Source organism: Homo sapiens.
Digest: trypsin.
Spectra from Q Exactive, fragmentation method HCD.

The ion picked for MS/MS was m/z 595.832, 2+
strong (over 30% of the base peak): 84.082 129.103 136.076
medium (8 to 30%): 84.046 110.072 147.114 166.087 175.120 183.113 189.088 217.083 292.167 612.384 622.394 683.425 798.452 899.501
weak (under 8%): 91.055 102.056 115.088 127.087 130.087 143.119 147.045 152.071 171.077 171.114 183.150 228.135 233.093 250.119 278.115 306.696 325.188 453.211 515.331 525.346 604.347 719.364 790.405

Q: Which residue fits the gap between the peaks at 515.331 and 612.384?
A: The interval measures 97.053 and matches proline (P), residue mass 97.053.

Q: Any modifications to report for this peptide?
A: Modifications to report: none.

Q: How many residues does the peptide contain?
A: 10 residues.

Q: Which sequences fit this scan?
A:
#1 YKTDAPLNIR - almost certain

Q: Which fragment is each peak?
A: [(136.076, "Imm-Y"), (84.082, "Imm-K-NH3"), (899.501, "y8"), (683.425, "y6"), (175.120, "y1"), (612.384, "y5"), (798.452, "y7"), (292.167, "b2"), (306.696, "y5++"), (325.188, "int PLN"), (515.331, "y4")]

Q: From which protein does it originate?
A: Heat shock protein 75 kDa, mitochondrial (TRAP1, Q12931), residues 331 to 340.

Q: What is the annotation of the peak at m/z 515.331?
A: The annotation at m/z 515.331 is y4, which stands for the last 4 residues (LNIR), charge 1+.

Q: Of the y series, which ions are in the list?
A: y1, y4, y5, y6, y7 and y8.

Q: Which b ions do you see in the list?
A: b2.